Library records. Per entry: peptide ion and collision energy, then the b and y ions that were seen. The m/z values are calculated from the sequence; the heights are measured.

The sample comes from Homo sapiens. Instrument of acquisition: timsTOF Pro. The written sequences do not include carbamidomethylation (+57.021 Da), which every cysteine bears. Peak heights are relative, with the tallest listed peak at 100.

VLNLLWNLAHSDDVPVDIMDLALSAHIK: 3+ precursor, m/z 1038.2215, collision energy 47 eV
327.203 [82] "b3", 397.256 [47] "y3", 440.287 [100] "b4", 468.293 [28] "y4", 553.371 [30] "b5",
555.325 [39] "y5", 668.409 [49] "y6", 739.446 [61] "y7", 739.450 [68] "b6", 746.383 [77] "b13^2+",
761.919 [65] "y14^2+", 844.444 [59] "b15^2+", 852.530 [63] "y8", 966.577 [36] "b8", 967.557 [54] "y9",
1038.525 [48] "y19^2+", 1098.598 [56] "y10", 1187.607 [31] "y22^2+", 1280.647 [54] "y23^2+", 1326.709 [45] "y12",
1376.732 [43] "b12", 1491.759 [27] "b13", 1590.828 [16] "b14"

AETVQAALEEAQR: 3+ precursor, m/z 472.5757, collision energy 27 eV
374.215 [98] "y3", 503.257 [51] "y4", 529.262 [100] "b5", 600.299 [40] "b6", 632.300 [40] "y5",
745.384 [70] "y6", 816.421 [98] "y7"

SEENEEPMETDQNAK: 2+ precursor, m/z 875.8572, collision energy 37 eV
332.193 [58] "y3", 346.124 [85] "b3", 460.167 [73] "b4", 460.251 [59] "y4", 575.278 [76] "y5",
589.210 [100] "b5", 676.326 [81] "y6", 718.253 [71] "b6", 805.369 [63] "y7", 815.305 [60] "b7",
936.409 [57] "y8", 946.346 [7] "b8", 1033.462 [64] "y9", 1162.505 [54] "y10", 1405.590 [70] "y12"

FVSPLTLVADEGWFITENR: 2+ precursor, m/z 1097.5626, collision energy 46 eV
289.162 [25] "y2", 418.204 [100] "y3", 544.313 [49] "b5", 632.336 [44] "y5", 758.445 [71] "b7",
779.405 [8] "y6", 857.513 [34] "b8", 928.550 [69] "b9", 1022.505 [61] "y8", 1151.548 [24] "y9",
1266.575 [71] "y10", 1337.612 [45] "y11", 1436.680 [46] "y12", 1549.765 [62] "y13"

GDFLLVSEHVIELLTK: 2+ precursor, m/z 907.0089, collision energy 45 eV
248.160 [33] "y2", 320.124 [78] "b3", 361.245 [48] "y3", 433.208 [53] "b4", 474.329 [23] "y4",
546.292 [63] "b5", 603.371 [100] "y5", 645.361 [65] "b6", 716.455 [37] "y6", 732.393 [54] "b7",
815.524 [64] "y7", 861.435 [27] "b8", 952.583 [41] "y8", 998.494 [28] "b9", 1081.625 [21] "y9",
1097.563 [30] "b10", 1168.657 [38] "y10", 1210.647 [46] "b11", 1267.726 [27] "y11", 1339.689 [35] "b12",
1380.810 [35] "y12", 1452.773 [11] "b13", 1565.857 [58] "b14"

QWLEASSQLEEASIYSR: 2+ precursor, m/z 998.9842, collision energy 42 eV
425.214 [100] "y3", 428.229 [56] "b3", 538.298 [37] "y4", 557.272 [27] "b4", 625.330 [30] "y5",
628.309 [41] "b5", 696.367 [58] "y6", 715.341 [4] "b6", 802.373 [22] "b7", 825.410 [51] "y7",
930.432 [30] "b8", 954.453 [21] "y8", 1043.516 [21] "b9", 1067.537 [10] "y9", 1195.595 [32] "y10",
1282.627 [38] "y11", 1369.659 [23] "y12", 1440.697 [16] "y13"

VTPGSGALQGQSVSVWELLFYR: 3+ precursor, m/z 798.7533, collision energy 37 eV
338.182 [35] "y2", 485.251 [39] "y3", 513.774 [56] "y7^2+", 563.308 [42] "y8^2+", 570.288 [31] "b7",
598.335 [100] "y4", 683.372 [25] "b8", 711.419 [61] "y5", 811.431 [71] "b9", 840.461 [80] "y6",
856.444 [40] "y14^2+", 868.452 [27] "b10", 996.511 [17] "b11", 1026.541 [84] "y7", 1083.543 [34] "b12",
1097.568 [57] "y20^2+", 1125.609 [47] "y8", 1148.092 [29] "y21^2+", 1182.611 [26] "b13", 1212.641 [36] "y9",
1398.742 [17] "y11"